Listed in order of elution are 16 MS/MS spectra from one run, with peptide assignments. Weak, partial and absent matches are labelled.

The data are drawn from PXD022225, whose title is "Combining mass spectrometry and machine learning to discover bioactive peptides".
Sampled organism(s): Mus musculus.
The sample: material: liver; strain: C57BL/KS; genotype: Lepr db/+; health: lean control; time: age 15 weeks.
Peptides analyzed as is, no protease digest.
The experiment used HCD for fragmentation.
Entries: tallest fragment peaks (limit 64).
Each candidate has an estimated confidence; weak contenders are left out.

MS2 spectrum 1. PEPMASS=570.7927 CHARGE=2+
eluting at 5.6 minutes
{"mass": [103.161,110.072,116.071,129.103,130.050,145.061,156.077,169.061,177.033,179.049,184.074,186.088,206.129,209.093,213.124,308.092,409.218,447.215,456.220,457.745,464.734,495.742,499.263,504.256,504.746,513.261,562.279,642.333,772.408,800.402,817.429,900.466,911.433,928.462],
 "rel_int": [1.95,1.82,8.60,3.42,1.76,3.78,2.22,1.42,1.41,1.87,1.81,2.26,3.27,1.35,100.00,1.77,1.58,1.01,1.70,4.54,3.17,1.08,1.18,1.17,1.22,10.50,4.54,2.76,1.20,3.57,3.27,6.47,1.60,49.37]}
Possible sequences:
1) GQGRKDSAQPP | high, 90%
Fragment ions: y1 = 116.07, y2 = 213.12, b2 = 186.09, b6 = 642.33, b8 = 800.40, b9 = 928.46, b9^2 = 464.73, b10^2 = 513.26, b2-NH3 = 169.06, b9-NH3 = 911.43, b9-NH3^2 = 456.22, b10-H2O^2 = 504.26, b10-NH3^2 = 504.75, a8 = 772.41, a9 = 900.47, parent-NH3^2 = 562.28

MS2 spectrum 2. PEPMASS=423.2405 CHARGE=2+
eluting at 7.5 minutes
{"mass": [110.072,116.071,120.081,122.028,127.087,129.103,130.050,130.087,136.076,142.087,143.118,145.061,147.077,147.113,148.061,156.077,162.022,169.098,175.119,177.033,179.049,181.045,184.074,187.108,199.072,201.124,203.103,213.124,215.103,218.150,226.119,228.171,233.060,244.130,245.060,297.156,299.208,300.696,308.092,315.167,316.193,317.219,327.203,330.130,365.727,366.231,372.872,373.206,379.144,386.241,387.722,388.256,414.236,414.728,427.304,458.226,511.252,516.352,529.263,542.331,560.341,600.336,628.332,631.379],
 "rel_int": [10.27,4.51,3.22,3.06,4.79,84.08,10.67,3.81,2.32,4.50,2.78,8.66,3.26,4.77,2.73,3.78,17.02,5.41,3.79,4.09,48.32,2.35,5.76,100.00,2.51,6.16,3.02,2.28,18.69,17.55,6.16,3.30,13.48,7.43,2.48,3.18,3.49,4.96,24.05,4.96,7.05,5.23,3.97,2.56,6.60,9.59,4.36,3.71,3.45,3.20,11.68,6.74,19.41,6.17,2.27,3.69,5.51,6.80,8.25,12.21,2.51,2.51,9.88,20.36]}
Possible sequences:
1) DVDKAVKA | very high, 98%
Fragment ions: y2 = 218.15, y3 = 317.22, y4 = 388.26, y5 = 516.35, y6 = 631.38, y6^2 = 316.19, y7^2 = 365.73, b2 = 215.10, b3 = 330.13, b4 = 458.23, b5 = 529.26, b6 = 628.33, y2-NH3 = 201.12, y3-H2O = 299.21, b5-H2O = 511.25, a2 = 187.11, a6 = 600.34, parent-H2O^2 = 414.24, parent-NH3^2 = 414.73, int. DKA = 315.17, int. KAVK = 427.30

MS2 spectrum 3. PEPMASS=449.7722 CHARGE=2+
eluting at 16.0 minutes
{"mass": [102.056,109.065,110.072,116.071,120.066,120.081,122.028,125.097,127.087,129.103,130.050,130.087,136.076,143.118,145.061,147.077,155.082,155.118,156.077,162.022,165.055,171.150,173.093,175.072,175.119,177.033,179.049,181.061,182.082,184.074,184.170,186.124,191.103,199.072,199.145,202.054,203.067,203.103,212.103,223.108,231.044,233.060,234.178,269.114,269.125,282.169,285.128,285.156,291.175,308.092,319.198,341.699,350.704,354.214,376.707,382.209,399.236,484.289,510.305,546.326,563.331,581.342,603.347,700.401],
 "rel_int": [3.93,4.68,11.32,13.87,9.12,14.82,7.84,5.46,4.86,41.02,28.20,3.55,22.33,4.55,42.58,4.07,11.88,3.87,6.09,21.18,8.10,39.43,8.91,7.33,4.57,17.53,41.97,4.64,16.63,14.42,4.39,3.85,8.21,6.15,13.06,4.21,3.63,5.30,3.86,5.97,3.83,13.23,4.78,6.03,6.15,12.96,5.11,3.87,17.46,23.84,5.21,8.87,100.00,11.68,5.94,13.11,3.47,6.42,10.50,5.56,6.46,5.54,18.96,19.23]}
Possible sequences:
1) VVPGGGLKAT | high, 95%
Fragment ions: y1 = 120.07, y2 = 191.10, y3 = 319.20, y6 = 546.33, y7 = 603.35, y8 = 700.40, y8^2 = 350.70, b2 = 199.15, y1-H2O = 102.06, y2-H2O = 173.09, y8-H2O^2 = 341.70, a2 = 171.15, int. PGG = 212.10, int. PGGG = 269.13, int. GGGL = 285.16, int. PGGGL = 382.21, int. PGGGLK = 510.31

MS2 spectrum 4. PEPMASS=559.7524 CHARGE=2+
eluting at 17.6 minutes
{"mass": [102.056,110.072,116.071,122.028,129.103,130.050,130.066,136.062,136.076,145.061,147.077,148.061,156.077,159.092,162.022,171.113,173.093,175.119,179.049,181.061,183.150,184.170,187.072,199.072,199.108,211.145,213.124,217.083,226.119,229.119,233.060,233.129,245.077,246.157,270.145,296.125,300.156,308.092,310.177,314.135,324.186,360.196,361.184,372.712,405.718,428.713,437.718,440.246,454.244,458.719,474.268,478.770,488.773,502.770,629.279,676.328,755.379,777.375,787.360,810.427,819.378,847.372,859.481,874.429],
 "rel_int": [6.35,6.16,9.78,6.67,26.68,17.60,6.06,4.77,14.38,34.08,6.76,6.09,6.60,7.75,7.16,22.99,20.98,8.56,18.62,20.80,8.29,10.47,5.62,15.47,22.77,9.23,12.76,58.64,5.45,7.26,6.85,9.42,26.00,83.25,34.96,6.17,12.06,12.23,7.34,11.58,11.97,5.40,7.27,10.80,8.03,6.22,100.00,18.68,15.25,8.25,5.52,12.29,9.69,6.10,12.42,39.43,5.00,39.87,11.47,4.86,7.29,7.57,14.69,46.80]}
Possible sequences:
1) DEPTDSLDAR | very high, 99%
Fragment ions: y1 = 175.12, y2 = 246.16, y3 = 361.18, y4 = 474.27, y6 = 676.33, y7 = 777.38, y8 = 874.43, y8^2 = 437.72, b2 = 245.08, y8-H2O^2 = 428.71, a2 = 217.08, a3 = 314.14, int. PT-CO = 171.11, int. DA = 187.07, int. PT = 199.11, int. LD = 229.12, int. LDA = 300.16, int. PTDSLD = 629.28, Imm-E = 102.06

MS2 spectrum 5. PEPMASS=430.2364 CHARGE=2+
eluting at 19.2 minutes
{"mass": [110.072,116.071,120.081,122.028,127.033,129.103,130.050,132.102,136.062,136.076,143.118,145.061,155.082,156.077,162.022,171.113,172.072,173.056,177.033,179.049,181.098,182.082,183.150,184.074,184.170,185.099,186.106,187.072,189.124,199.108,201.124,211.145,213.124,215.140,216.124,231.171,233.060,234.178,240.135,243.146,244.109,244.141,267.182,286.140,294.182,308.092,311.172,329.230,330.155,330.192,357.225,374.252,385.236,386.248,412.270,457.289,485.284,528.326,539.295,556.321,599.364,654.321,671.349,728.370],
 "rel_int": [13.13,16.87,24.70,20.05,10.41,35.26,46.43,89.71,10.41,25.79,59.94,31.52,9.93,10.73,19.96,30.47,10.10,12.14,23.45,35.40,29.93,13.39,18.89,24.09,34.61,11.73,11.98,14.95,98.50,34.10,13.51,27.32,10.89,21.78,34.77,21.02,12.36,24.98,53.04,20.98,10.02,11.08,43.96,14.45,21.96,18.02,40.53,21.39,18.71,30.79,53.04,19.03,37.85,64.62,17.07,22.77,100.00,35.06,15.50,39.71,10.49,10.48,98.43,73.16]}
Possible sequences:
1) RSIQADGL | high, 95%
Fragment ions: y1 = 132.10, y2 = 189.12, b2 = 244.14, b3 = 357.23, b4 = 485.28, b4^2 = 243.15, b5 = 556.32, b6 = 671.35, b7 = 728.37, y2-H2O = 171.11, y3-H2O = 286.14, b5-NH3 = 539.30, b6-NH3 = 654.32, a3 = 329.23, a4 = 457.29, a5 = 528.33

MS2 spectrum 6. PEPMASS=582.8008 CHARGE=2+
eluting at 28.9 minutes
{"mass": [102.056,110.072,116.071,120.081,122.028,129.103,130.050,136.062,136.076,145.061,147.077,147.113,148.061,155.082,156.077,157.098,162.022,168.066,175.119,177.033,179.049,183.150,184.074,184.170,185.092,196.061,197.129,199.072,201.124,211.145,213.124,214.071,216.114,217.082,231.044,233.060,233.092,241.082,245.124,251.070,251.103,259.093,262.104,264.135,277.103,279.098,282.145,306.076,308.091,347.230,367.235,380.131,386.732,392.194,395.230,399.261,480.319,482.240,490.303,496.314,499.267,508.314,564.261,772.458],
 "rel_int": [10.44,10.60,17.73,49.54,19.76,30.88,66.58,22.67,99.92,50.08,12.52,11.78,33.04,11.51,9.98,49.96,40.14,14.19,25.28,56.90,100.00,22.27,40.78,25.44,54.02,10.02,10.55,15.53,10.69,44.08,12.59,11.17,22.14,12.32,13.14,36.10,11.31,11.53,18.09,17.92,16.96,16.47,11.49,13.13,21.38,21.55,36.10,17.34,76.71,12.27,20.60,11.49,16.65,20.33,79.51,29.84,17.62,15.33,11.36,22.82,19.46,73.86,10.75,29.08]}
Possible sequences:
1) YDNPQSISLK | low, 50%
Fragment ions: y1 = 147.11, y3 = 347.23, y7 = 772.46, y7^2 = 386.73, b2 = 279.10, y1-H2O = 129.10, a2 = 251.10, Imm-Y = 136.08

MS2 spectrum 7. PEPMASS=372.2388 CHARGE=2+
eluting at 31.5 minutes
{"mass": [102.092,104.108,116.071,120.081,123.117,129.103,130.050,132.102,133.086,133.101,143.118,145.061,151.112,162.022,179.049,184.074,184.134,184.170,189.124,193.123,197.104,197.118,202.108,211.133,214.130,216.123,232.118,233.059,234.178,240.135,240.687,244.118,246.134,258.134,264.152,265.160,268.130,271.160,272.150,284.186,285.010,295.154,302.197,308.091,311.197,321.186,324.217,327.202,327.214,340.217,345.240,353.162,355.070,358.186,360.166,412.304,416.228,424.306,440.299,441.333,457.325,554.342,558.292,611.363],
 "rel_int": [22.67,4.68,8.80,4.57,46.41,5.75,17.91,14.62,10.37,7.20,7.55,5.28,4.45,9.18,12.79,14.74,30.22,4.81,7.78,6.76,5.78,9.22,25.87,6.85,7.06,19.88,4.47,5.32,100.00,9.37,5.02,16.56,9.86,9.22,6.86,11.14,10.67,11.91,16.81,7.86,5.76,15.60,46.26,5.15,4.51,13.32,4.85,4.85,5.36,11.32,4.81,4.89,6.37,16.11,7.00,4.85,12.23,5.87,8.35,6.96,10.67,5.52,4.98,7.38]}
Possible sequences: unassigned

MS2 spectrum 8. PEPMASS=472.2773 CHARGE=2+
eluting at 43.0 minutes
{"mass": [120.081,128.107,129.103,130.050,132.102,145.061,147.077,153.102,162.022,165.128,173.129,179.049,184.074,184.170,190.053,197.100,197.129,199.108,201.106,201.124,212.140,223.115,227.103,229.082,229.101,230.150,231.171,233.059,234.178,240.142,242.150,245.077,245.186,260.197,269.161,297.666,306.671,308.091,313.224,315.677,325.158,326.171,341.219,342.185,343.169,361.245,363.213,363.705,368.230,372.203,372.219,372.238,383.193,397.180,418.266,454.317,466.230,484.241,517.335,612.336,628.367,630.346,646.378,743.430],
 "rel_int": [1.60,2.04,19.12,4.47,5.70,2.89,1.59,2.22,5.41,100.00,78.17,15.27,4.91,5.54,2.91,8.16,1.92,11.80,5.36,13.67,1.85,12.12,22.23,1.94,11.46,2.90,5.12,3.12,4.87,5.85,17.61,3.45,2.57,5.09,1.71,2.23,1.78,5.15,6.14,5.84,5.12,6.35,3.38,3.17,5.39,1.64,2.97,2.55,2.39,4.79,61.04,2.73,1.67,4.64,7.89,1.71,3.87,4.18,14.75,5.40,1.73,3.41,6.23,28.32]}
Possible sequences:
1) SLPEVGTKL | very high, 99%
Fragment ions: y1 = 132.10, y2 = 260.20, y3 = 361.25, y4 = 418.27, y5 = 517.34, y6 = 646.38, y7 = 743.43, y7^2 = 372.22, b2 = 201.12, y6-H2O = 628.37, y7-H2O^2 = 363.21, y7-NH3^2 = 363.71, a2 = 173.13, int. PEV = 326.17, int. PEVG = 383.19, int. PEVGT = 484.24, int. PEVGTK = 612.34

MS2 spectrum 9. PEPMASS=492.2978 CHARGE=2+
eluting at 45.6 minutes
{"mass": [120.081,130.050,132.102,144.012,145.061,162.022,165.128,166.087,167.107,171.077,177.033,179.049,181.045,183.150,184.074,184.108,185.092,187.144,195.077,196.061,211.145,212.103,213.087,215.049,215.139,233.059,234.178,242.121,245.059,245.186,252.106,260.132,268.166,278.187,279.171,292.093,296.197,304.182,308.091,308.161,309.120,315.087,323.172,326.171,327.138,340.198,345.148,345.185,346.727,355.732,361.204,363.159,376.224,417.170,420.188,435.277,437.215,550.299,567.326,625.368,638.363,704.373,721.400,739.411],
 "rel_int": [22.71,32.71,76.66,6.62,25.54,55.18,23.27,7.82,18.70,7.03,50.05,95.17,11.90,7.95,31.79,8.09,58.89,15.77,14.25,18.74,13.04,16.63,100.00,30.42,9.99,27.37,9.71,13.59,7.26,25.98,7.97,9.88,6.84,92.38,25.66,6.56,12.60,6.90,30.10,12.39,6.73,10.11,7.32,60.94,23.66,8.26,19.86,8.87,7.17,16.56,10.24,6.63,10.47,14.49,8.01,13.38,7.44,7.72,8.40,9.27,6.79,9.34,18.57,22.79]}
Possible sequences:
1) NPNKIATII | very high, 98%
Fragment ions: y1 = 132.10, y2 = 245.19, y8^2 = 435.28, b2 = 212.10, b5 = 567.33, b6 = 638.36, b7 = 739.41, b2-NH3 = 195.08, b3-NH3 = 309.12, b4-NH3 = 437.22, b5-NH3 = 550.30, b7-H2O = 721.40, b7-H2O^2 = 361.20, a2 = 184.11

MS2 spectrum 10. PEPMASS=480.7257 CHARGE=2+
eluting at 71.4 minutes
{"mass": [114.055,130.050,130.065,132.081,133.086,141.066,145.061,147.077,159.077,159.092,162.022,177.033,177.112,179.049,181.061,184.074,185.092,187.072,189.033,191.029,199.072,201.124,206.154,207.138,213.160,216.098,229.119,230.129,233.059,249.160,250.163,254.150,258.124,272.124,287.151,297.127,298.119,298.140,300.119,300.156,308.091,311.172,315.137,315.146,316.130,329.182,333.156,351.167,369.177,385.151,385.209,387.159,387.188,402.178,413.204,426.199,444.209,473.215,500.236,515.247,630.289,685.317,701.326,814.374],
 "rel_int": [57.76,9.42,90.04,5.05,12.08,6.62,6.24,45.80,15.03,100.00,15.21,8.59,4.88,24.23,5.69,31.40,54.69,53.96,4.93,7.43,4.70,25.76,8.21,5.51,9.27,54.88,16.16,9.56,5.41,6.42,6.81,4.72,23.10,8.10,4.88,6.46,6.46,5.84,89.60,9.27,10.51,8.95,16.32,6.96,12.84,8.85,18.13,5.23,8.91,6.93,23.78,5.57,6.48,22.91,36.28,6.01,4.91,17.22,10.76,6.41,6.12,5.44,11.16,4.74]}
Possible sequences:
1) (+42.01)-AADISQWAG | high, 95%
Fragment ions: y2 = 147.08, y3 = 333.16, b1 = 114.06, b2 = 185.09, b3 = 300.12, b4 = 413.20, b5 = 500.24, b7 = 814.37, y3-H2O = 315.15, a3 = 272.12, a4 = 385.21, int. ADI = 300.16, int. ISQ-H2O = 311.17, int. ISQ = 329.18, int. ADIS = 387.19, int. SQW = 402.18, int. DISQ = 444.21, int. SQWA = 473.22, Imm-W = 159.09

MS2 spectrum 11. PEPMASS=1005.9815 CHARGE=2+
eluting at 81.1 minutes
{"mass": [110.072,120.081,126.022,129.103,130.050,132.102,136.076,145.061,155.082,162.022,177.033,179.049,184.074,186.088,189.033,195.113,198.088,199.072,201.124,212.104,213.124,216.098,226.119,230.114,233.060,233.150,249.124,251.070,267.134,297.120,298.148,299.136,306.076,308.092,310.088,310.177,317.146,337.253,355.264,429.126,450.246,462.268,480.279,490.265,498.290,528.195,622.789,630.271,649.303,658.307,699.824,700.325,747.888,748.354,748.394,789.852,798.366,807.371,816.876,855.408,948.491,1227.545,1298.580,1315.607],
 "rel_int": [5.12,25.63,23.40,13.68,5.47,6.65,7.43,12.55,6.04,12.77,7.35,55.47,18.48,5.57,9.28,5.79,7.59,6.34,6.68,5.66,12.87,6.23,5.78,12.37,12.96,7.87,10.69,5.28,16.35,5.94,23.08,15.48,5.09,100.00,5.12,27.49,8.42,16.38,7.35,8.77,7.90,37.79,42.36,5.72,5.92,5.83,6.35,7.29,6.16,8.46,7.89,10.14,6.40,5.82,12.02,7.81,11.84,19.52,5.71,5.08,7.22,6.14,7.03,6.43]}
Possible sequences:
1) QGQYVHTGSSGAAATQSLFT | low, 60%
Fragment ions: y2 = 267.13, b2 = 186.09, b13^2 = 622.79, b14 = 1315.61, b14^2 = 658.31, y2-H2O = 249.12, b3-NH3 = 297.12, b13-NH3 = 1227.55, b14-NH3 = 1298.58, b14-H2O^2 = 649.30, b15-H2O^2 = 699.82, b17-H2O^2 = 807.37, Imm-H = 110.07, Imm-F = 120.08, Imm-Y = 136.08, b15-H2O^2 isotope = 700.33

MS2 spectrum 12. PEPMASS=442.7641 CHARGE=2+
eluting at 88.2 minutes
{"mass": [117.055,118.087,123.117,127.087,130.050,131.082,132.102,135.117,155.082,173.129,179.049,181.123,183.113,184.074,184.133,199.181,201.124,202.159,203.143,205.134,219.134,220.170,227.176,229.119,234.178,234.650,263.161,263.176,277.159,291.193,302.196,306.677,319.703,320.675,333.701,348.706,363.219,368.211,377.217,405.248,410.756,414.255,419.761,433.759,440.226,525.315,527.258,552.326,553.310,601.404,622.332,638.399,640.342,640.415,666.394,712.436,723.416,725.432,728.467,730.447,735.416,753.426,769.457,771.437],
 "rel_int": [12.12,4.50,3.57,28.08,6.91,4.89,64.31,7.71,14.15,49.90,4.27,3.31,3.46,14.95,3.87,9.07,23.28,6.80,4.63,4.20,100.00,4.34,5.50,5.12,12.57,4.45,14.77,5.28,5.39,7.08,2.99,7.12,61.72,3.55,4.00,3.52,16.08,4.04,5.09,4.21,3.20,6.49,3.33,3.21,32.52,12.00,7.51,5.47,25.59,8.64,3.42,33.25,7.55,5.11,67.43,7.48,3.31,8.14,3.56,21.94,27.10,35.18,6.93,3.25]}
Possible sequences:
1) GPERILSI | high, 95%
Fragment ions: y1 = 132.10, y2 = 219.13, y5 = 601.40, y6 = 730.45, y7^2 = 414.26, b2 = 155.08, b4 = 440.23, b5 = 553.31, b5^2 = 277.16, b6 = 666.39, b6^2 = 333.70, b7 = 753.43, b7^2 = 377.22, y2-H2O = 201.12, y6-H2O = 712.44, y7-H2O^2 = 405.25, b7-H2O = 735.42, b7-H2O^2 = 368.21, a2 = 127.09, a5 = 525.32, a6 = 638.40, a7 = 725.43, parent-H2O^2 = 433.76, int. IL-CO = 199.18, int. IL = 227.18

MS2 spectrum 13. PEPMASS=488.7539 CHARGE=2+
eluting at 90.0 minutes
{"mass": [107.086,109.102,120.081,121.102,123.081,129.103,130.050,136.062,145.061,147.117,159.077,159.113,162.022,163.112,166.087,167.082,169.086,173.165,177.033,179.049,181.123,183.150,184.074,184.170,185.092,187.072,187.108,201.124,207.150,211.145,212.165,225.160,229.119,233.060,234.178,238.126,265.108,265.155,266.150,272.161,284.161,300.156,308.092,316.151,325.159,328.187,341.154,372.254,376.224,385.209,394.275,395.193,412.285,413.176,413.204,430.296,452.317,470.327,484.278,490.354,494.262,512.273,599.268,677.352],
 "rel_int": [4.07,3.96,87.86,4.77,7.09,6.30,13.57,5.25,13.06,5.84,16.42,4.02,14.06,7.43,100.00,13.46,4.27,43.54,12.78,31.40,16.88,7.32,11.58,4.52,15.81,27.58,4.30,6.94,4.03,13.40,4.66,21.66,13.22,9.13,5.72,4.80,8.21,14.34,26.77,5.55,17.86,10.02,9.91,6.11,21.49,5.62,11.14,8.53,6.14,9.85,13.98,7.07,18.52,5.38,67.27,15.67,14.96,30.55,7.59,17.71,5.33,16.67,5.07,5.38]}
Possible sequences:
1) EVADPSVLF | very low, 25%
2) DAIPSVEVF | very low, 15%
The evidence is split between these peptides.
Fragment ions (top candidate): y1 = 166.09, y6 = 677.35, b2 = 229.12, b3 = 300.16, b6 = 599.27, a2 = 201.12, a3 = 272.16, int. PSV-H2O = 266.15, int. PSV = 284.16, Imm-F = 120.08

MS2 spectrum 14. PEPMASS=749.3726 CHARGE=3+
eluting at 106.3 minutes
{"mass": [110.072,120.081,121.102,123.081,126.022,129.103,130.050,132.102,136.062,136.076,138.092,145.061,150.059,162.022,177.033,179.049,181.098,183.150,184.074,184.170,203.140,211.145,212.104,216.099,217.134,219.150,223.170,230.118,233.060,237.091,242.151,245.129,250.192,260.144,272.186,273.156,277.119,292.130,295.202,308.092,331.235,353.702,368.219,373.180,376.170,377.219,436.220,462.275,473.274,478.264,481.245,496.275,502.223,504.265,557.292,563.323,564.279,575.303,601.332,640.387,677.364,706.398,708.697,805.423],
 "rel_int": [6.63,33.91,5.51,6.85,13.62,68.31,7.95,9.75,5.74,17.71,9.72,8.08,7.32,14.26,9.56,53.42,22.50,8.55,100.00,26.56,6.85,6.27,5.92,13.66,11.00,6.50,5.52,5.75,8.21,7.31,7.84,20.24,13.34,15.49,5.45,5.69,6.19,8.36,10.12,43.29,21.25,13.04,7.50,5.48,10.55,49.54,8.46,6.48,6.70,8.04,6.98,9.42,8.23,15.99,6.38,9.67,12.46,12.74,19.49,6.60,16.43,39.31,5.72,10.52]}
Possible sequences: unidentified

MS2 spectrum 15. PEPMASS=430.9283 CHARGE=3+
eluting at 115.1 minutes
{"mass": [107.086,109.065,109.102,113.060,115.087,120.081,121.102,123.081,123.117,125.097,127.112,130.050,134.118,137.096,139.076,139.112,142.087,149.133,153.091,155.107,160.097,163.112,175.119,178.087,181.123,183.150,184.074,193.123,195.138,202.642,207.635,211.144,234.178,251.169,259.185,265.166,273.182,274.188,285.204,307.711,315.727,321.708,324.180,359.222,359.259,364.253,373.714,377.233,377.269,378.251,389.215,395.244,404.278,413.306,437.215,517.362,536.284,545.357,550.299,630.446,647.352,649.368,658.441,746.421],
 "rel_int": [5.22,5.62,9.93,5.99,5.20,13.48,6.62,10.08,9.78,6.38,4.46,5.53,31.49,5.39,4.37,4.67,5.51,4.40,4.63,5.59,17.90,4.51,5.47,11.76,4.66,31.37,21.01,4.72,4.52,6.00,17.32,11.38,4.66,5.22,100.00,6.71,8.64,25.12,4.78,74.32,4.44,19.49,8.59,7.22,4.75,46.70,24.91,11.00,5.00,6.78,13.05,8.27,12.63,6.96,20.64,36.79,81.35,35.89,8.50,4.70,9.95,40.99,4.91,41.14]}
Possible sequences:
1) RKFLPLFDRV | very high, 98%
Fragment ions: y2 = 274.19, y3 = 389.22, y4 = 536.28, y5 = 649.37, y6 = 746.42, y6^2 = 373.71, b2 = 285.20, b4 = 545.36, b4^2 = 273.18, b5^2 = 321.71, b6^2 = 378.25, b3-H2O^2 = 207.64, a3 = 404.28, a4 = 517.36, Imm-F = 120.08

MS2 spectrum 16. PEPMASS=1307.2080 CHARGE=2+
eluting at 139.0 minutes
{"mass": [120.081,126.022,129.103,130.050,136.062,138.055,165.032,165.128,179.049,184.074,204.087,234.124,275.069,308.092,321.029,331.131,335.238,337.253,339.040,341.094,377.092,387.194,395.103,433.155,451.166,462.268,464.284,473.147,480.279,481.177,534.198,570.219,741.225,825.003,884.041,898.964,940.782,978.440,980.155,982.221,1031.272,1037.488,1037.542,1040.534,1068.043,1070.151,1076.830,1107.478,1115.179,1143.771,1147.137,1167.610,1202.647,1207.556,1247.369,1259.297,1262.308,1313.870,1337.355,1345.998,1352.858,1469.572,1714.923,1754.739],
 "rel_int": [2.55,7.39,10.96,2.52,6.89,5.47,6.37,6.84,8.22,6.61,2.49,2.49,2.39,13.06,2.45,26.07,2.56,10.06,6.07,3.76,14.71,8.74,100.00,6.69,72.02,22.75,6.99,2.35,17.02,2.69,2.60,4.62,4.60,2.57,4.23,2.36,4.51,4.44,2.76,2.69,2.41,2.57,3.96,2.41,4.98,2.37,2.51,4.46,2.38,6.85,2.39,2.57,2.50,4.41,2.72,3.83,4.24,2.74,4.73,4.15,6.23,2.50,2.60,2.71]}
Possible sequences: not identified